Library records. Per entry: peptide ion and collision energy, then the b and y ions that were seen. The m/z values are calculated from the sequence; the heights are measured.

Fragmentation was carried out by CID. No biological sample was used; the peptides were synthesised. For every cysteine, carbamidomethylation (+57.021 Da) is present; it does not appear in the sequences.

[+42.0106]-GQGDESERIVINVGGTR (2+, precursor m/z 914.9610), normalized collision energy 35
<peaks>
m/z:1654.803 | I:2.0 | assignment:b16
m/z:1553.755 | I:2.0 | assignment:b15
m/z:1496.734 | I:3.0 | assignment:b14
m/z:1439.713 | I:5.0 | assignment:b13
m/z:1340.644 | I:7.0 | assignment:b12
m/z:1226.601 | I:9.0 | assignment:b11
m/z:1113.517 | I:11.0 | assignment:b10
m/z:1014.449 | I:5.0 | assignment:b9
m/z:928.557 | I:16.0 | assignment:y9
m/z:901.365 | I:7.0 | assignment:b8
m/z:865.445 | I:4.0 | assignment:y16^2+
m/z:827.905 | I:1.0 | assignment:b16^2+
m/z:815.473 | I:22.0 | assignment:y8
m/z:801.416 | I:5.0 | assignment:y15^2+
m/z:772.905 | I:2.0 | assignment:y14^2+
m/z:720.360 | I:3.0 | assignment:b13^2+
m/z:716.405 | I:22.0 | assignment:y7
m/z:715.392 | I:100.0 | assignment:y13^2+
m/z:650.870 | I:27.0 | assignment:y12^2+
m/z:616.221 | I:1.0 | assignment:b6
m/z:607.354 | I:2.0 | assignment:y11^2+
m/z:603.321 | I:15.0 | assignment:y6
m/z:557.262 | I:1.0 | assignment:b10^2+
m/z:542.833 | I:26.0 | assignment:y10^2+
m/z:529.189 | I:2.0 | assignment:b5
m/z:489.278 | I:5.0 | assignment:y5
m/z:400.146 | I:2.0 | assignment:b4
m/z:390.210 | I:6.0 | assignment:y4
</peaks>

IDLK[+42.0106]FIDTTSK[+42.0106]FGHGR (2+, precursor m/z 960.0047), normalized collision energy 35
<peaks>
m/z:1744.891 | I:4.0 | assignment:b15
m/z:1690.891 | I:1.0 | assignment:y14
m/z:1687.869 | I:8.0 | assignment:b14
m/z:1577.807 | I:2.0 | assignment:y13
m/z:1493.789 | I:4.0 | assignment:b12
m/z:1407.702 | I:56.0 | assignment:y12
m/z:1346.720 | I:4.0 | assignment:b11
m/z:1260.633 | I:57.0 | assignment:y11
m/z:1176.615 | I:2.0 | assignment:b10
m/z:1147.549 | I:100.0 | assignment:y10
m/z:1089.583 | I:6.0 | assignment:b9
m/z:1032.522 | I:66.0 | assignment:y9
m/z:988.535 | I:7.0 | assignment:b8
m/z:931.474 | I:35.0 | assignment:y8
m/z:903.463 | I:16.0 | assignment:y15^2+
m/z:887.487 | I:26.0 | assignment:b7
m/z:872.949 | I:8.0 | assignment:b15^2+
m/z:845.949 | I:88.0 | assignment:y14^2+
m/z:844.438 | I:3.0 | assignment:b14^2+
m/z:830.427 | I:50.0 | assignment:y7
m/z:789.407 | I:15.0 | assignment:y13^2+
m/z:772.460 | I:23.0 | assignment:b6
m/z:747.398 | I:3.0 | assignment:b12^2+
m/z:743.395 | I:20.0 | assignment:y6
m/z:704.354 | I:10.0 | assignment:y12^2+
m/z:659.376 | I:29.0 | assignment:b5
m/z:630.820 | I:4.0 | assignment:y11^2+
m/z:588.811 | I:2.0 | assignment:b10^2+
m/z:574.278 | I:14.0 | assignment:y10^2+
m/z:573.289 | I:46.0 | assignment:y5
m/z:545.295 | I:2.0 | assignment:b9^2+
m/z:516.765 | I:2.0 | assignment:y9^2+
m/z:512.308 | I:14.0 | assignment:b4
m/z:494.771 | I:2.0 | assignment:b8^2+
m/z:426.221 | I:22.0 | assignment:y4
m/z:369.199 | I:10.0 | assignment:y3
m/z:342.202 | I:3.0 | assignment:b3
</peaks>

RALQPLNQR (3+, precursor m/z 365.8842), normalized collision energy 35
<peaks>
m/z:679.425 | I:1.0 | assignment:b6
m/z:627.357 | I:48.0 | assignment:y5
m/z:530.305 | I:5.0 | assignment:y4
m/z:470.272 | I:15.0 | assignment:y8^2+
m/z:469.288 | I:63.0 | assignment:b4
m/z:461.267 | I:2.0 | assignment:b8^2+
m/z:434.754 | I:2.0 | assignment:y7^2+
m/z:417.220 | I:100.0 | assignment:y3
m/z:397.238 | I:6.0 | assignment:b7^2+
m/z:378.212 | I:1.0 | assignment:y6^2+
m/z:341.230 | I:13.0 | assignment:b3
m/z:340.216 | I:81.0 | assignment:b6^2+
m/z:314.182 | I:67.0 | assignment:y5^2+
m/z:303.178 | I:4.0 | assignment:y2
m/z:283.674 | I:35.0 | assignment:b5^2+
m/z:235.148 | I:36.0 | assignment:b4^2+
m/z:228.146 | I:2.0 | assignment:b2
m/z:209.114 | I:3.0 | assignment:y3^2+
m/z:175.119 | I:3.0 | assignment:y1
m/z:171.118 | I:1.0 | assignment:b3^2+
</peaks>

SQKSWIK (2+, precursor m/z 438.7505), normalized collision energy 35
<peaks>
m/z:730.388 | I:30.0 | assignment:b6
m/z:661.403 | I:100.0 | assignment:y5
m/z:617.304 | I:6.0 | assignment:b5
m/z:533.308 | I:54.0 | assignment:y4
m/z:446.276 | I:5.0 | assignment:y3
m/z:431.225 | I:3.0 | assignment:b4
m/z:395.235 | I:5.0 | assignment:y6^2+
m/z:344.193 | I:3.0 | assignment:b3
m/z:331.205 | I:4.0 | assignment:y5^2+
m/z:309.156 | I:2.0 | assignment:b5^2+
m/z:260.197 | I:5.0 | assignment:y2
m/z:216.098 | I:26.0 | assignment:b2
m/z:147.113 | I:11.0 | assignment:y1
</peaks>

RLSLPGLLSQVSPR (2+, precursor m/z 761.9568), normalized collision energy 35
<peaks>
m/z:1366.805 | I:48.3 | assignment:y13
m/z:1348.795 | I:13.8 | assignment:b13
m/z:1253.721 | I:41.4 | assignment:y12
m/z:1251.742 | I:37.9 | assignment:b12
m/z:1166.689 | I:20.7 | assignment:y11
m/z:1164.710 | I:34.5 | assignment:b11
m/z:1065.641 | I:27.6 | assignment:b10
m/z:1053.605 | I:100.0 | assignment:y10
m/z:956.552 | I:10.3 | assignment:y9
m/z:937.583 | I:17.2 | assignment:b9
m/z:899.531 | I:10.3 | assignment:y8
m/z:850.551 | I:27.6 | assignment:b8
m/z:786.447 | I:13.8 | assignment:y7
m/z:737.467 | I:34.5 | assignment:b7
m/z:683.906 | I:10.3 | assignment:y13^2+
m/z:674.901 | I:10.3 | assignment:b13^2+
m/z:673.363 | I:31.0 | assignment:y6
m/z:626.375 | I:3.4 | assignment:b12^2+
m/z:624.383 | I:17.2 | assignment:b6
m/z:586.331 | I:10.3 | assignment:y5
m/z:583.848 | I:6.9 | assignment:y11^2+
m/z:582.859 | I:6.9 | assignment:b11^2+
m/z:567.361 | I:3.4 | assignment:b5
m/z:533.324 | I:3.4 | assignment:b10^2+
m/z:527.306 | I:13.8 | assignment:y10^2+
m/z:470.309 | I:17.2 | assignment:b4
m/z:469.295 | I:3.4 | assignment:b9^2+
m/z:458.272 | I:6.9 | assignment:y4
m/z:425.779 | I:17.2 | assignment:b8^2+
m/z:359.204 | I:6.9 | assignment:y3
m/z:357.224 | I:6.9 | assignment:b3
m/z:272.172 | I:6.9 | assignment:y2
m/z:270.192 | I:6.9 | assignment:b2
</peaks>